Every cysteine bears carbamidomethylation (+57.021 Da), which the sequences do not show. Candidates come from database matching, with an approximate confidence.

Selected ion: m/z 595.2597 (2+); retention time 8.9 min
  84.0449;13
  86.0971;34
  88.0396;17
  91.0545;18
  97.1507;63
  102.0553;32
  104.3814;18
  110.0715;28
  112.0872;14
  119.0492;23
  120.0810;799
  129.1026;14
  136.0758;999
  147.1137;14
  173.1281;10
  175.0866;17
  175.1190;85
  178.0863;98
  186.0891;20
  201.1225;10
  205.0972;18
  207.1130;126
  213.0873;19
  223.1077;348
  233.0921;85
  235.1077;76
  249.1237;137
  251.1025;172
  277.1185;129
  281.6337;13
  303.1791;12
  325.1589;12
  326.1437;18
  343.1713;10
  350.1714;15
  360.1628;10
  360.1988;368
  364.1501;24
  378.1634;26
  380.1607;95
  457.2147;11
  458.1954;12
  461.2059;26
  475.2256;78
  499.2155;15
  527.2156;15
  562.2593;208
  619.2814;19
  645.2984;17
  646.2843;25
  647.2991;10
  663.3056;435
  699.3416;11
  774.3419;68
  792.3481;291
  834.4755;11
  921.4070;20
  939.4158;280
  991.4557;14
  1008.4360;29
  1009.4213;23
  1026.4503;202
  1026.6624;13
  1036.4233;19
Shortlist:
- YSFETSDGQR (prob. 0.99)
Modifications: none; Molecular formula: C50H72N14O20; Calculated monoisotopic mass: 1188.5047 Da; Matched intensity: 91%; Backbone bonds with an ion: 9 of 9; From protein: Endocuticle structural glycoprotein Abd-3 (Abd-3, A0A222NTA2); Observed mass: 1188.505 Da; Stretches of unproven order: none
Peak labels:
84.04,E-H2O immonium
88.04,D immonium
102.06,E immonium
112.09,R-NH3 immonium
120.08,F immonium
136.08,Y immonium
175.12,y1
186.09,int(GQ)
207.11,int(SF-CO)
223.11,a2
233.09,b2-H2O
235.11,int(SF)
249.12,int(FE-CO)
251.10,b2
277.12,int(FE)
281.63,y5²⁺
303.18,y2
343.17,y3-NH3
360.20,y3
364.15,int(SFE)
378.16,int(FET)
380.16,b3-H2O
457.21,y4-H2O
458.20,y4-NH3
461.21,y8-H2O²⁺
475.23,y4
499.22,a4
527.22,b4
562.26,y5
645.30,y6-H2O
646.28,y6-NH3
663.31,y6
774.34,y7-H2O
792.35,y7
921.41,y8-H2O
939.42,y8
1008.44,y9-H2O
1009.42,y9-NH3
1026.45,y9

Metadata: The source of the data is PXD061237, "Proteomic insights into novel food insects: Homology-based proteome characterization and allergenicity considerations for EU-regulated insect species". Conditions of this sample: material: dried whole insect powder. Protease used: trypsin. What were the spectra measured on? Q Exactive HF.